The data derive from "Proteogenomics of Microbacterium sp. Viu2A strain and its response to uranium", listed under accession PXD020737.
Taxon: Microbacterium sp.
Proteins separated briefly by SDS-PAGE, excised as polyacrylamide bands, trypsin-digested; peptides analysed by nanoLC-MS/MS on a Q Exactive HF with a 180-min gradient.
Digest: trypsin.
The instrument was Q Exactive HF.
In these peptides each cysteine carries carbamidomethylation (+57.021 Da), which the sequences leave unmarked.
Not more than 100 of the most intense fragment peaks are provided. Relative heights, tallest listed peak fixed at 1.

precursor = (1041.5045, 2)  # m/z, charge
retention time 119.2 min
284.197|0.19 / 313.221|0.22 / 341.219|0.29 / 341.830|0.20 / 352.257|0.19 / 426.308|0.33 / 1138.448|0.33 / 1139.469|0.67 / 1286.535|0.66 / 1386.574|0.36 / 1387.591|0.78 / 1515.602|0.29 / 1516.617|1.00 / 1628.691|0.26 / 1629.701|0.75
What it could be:
1. LGLGLLETFSEACEVCAGR - 90%
Calculated mass: 2080.9922 Da
Share of listed intensity explained: 30%
Backbone bonds with an ion: 6 of 18
Precursor neutral mass: 2080.994 Da
Fragment annotation: 284.20 [b3], 313.22 [a4], 341.22 [b4], 1138.45 [y10], 1386.57 [y12], 1515.60 [y13], 1628.69 [y14]